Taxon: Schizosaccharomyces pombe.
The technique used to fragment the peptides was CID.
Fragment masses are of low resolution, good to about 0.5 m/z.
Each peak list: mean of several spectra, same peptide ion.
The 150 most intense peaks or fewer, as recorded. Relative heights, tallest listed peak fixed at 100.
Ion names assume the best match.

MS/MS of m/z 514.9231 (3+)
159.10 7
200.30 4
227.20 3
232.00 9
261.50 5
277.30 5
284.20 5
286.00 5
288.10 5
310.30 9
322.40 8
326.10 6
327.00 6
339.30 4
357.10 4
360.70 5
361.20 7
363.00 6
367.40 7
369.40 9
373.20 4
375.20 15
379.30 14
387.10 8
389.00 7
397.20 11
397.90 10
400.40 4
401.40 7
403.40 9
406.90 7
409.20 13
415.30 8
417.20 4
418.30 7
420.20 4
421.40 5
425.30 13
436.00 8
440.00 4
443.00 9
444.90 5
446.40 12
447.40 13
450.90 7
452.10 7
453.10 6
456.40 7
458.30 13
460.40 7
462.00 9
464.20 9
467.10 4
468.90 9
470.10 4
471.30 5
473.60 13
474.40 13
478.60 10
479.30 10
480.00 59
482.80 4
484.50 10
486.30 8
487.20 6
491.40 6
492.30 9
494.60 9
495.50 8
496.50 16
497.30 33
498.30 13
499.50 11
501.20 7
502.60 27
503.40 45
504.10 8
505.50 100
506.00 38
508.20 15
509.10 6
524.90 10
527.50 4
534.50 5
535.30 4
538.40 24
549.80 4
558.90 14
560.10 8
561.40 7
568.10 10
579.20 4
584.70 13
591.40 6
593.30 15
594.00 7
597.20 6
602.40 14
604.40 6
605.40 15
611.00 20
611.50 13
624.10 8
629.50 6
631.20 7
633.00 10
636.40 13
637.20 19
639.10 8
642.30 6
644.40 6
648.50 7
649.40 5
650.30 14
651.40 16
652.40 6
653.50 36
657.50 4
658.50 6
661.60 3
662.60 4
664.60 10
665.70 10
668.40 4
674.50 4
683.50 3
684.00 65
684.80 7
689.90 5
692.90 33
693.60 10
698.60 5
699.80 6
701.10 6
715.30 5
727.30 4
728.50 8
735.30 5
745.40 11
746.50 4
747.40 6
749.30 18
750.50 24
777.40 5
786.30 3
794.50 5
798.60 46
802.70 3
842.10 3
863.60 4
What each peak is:
375.20: y3 +NNK
446.40: y4 +A
593.30: y5 +F
650.30: y6 +G
397.90: y8(2+) +GS
568.10: y12(2+)
611.50: y13(2+) +S
692.90: y14(2+) +Y
159.10: b2 +SA
409.20: b4 +YS
579.20: b6 +LG
636.40: b7 +G
749.30: b8 +L
447.40: b10(2+) +GS
584.70: b13(2+) +GFA
684.00: y14-H2O(2+)
Candidates, best first: {"SAYSLGGLGSGFANNK": 0.99}
Modifications: none; Elemental formula: C67H103N19O23; Monoisotopic mass: 1541.7474 Da; Share of listed intensity explained: 17%; Protein: Carbamoyl phosphate synthase arginine-specific large chain, mitochondrial (arg4, O94313); Location: 249-264; Taxon: Schizosaccharomyces pombe